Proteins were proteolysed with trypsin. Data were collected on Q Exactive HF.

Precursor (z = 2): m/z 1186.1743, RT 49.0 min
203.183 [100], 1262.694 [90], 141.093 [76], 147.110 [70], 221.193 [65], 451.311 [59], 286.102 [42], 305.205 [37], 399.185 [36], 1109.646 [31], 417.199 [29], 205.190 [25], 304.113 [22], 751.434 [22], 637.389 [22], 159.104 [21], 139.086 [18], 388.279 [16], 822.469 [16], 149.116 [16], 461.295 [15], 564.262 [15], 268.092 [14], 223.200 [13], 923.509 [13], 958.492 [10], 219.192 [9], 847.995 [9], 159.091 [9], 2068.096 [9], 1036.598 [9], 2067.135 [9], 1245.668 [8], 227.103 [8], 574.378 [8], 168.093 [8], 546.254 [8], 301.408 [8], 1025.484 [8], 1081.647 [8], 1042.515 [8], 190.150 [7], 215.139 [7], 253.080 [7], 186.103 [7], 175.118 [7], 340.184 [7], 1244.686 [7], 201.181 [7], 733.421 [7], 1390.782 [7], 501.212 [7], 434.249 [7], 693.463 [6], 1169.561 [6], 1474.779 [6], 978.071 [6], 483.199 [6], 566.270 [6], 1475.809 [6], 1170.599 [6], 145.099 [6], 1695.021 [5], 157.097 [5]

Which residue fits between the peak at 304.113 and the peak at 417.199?
With a residue mass of 113.084, leucine or isoleucine (L/I) matches the gap of 113.086.

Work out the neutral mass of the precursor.
The m/z less the proton mass (1.00728), all multiplied by 2, is 2370.334 Da.

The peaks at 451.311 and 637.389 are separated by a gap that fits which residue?
gap=186.078; residue=tryptophan (W); residue mass=186.079

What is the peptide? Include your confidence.
  DSTLFIK(itraq8)PELTANWK(itraq8), near certain

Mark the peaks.
imm W: 159.091
b_3-H2O: 286.102
b_3: 304.113
internal PEL: 340.184
b_4-H2O: 399.185
b_4: 417.199
y_1: 451.311
b_5-H2O: 546.254
b_5: 564.262
y_2: 637.389
y_3-H2O: 733.421
y_3: 751.434
y_4: 822.469
y_9++: 847.995
y_5: 923.509
y_11++: 978.071
y_6: 1036.598
a_7: 1081.647
b_7: 1109.646
y_8-H2O: 1244.686
y_8-NH3: 1245.668
y_8: 1262.694
y_9: 1695.021

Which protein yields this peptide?
Beta-1,3-glucan binding protein (C7M84_006199, A0A423TFV7), residues 103 to 117; it is shared, with other genes numbering 2.